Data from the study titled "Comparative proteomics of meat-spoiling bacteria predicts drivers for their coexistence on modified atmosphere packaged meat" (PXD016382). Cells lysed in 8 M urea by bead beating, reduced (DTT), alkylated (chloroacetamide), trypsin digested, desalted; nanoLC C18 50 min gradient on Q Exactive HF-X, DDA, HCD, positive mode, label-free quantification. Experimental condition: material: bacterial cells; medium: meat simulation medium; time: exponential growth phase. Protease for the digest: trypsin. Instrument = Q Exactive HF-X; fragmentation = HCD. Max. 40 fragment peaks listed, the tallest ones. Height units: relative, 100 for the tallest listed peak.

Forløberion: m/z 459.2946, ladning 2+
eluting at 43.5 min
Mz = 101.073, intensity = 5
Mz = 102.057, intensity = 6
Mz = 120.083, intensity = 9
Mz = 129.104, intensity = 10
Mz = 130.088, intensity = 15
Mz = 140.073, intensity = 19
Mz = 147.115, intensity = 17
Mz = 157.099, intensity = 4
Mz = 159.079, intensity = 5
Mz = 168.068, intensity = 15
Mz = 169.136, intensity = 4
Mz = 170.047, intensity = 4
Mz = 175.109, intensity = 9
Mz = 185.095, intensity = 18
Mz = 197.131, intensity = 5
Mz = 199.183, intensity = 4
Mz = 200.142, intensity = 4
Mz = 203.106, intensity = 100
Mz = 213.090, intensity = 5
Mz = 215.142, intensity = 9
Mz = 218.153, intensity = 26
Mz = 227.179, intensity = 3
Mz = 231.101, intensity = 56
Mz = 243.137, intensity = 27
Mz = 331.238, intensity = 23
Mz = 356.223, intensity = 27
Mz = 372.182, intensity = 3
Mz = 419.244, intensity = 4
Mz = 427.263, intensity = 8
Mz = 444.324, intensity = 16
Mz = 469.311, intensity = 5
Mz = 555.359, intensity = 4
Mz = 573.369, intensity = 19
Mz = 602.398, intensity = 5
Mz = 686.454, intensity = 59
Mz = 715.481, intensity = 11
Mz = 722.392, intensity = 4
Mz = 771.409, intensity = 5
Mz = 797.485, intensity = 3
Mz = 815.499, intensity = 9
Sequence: TTLQTIIK (90%)
Elemental formula: C41H76N10O13
Monoisotopic mass: 916.5593 Da
Precursor mass error: +16.7 ppm
Backbone bonds with an ion: 3 of 7
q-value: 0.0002
From protein: tRNA (Adenine(22)-N(1))-methyltransferase (trmK, A0A1D2KNF6)
Location: 196-203
Measured neutral mass: 916.575 Da
Peak annotations: y1-NH3 130.088, y1 147.115, a2 175.109, b2-H2O 185.095, b2 203.106, y5 602.398, y6 715.481